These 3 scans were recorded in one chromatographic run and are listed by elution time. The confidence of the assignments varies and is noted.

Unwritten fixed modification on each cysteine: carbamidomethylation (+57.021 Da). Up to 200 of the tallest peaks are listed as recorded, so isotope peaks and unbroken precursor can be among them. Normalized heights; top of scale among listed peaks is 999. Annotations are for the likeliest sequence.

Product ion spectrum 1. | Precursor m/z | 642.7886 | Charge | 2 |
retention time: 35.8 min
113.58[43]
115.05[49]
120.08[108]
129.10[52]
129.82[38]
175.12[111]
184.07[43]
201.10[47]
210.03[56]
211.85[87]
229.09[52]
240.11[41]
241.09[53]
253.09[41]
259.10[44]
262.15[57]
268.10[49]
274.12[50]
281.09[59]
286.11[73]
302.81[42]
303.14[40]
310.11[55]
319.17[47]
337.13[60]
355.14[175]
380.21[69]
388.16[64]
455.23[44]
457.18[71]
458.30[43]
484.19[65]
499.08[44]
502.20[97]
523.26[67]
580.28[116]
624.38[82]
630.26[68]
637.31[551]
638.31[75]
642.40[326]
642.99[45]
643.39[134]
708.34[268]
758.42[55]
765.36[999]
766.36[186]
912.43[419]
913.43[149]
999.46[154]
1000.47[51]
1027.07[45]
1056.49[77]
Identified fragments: nothing assigned
Match: unknown

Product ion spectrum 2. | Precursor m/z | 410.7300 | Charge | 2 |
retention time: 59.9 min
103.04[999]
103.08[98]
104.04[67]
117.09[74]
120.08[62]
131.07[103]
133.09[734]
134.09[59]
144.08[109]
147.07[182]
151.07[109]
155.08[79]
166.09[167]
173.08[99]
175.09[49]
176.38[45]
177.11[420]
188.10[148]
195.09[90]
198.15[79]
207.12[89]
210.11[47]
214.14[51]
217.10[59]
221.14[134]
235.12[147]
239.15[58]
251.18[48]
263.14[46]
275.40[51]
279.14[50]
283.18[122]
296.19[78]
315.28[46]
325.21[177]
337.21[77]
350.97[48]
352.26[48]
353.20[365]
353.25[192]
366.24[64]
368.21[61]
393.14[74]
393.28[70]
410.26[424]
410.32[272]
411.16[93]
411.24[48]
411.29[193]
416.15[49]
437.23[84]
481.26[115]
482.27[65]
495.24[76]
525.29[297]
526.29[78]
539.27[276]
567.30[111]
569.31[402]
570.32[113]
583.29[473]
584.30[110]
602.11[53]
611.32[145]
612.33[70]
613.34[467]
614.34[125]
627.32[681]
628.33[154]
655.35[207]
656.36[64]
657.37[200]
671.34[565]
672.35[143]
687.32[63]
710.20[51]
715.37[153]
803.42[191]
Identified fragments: nothing assigned
Match: no confident match

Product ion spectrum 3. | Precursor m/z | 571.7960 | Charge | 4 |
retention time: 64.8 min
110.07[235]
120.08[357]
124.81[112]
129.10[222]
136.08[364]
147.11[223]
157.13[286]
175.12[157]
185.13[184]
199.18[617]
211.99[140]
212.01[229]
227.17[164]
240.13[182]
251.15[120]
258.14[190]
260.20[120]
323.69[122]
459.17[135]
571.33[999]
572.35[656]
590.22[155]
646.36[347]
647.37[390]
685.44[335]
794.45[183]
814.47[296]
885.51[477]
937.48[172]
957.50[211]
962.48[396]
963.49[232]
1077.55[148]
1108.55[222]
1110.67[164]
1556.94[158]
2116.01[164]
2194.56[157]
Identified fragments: nothing assigned
Match: unidentified

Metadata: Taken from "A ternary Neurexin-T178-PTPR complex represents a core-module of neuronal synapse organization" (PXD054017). Organisms in this study: Mus musculus and Rattus norvegicus. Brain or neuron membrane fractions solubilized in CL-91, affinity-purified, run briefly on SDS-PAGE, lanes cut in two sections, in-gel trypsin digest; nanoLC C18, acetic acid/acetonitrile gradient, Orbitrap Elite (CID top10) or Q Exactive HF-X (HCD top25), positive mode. Proteins were proteolysed with trypsin.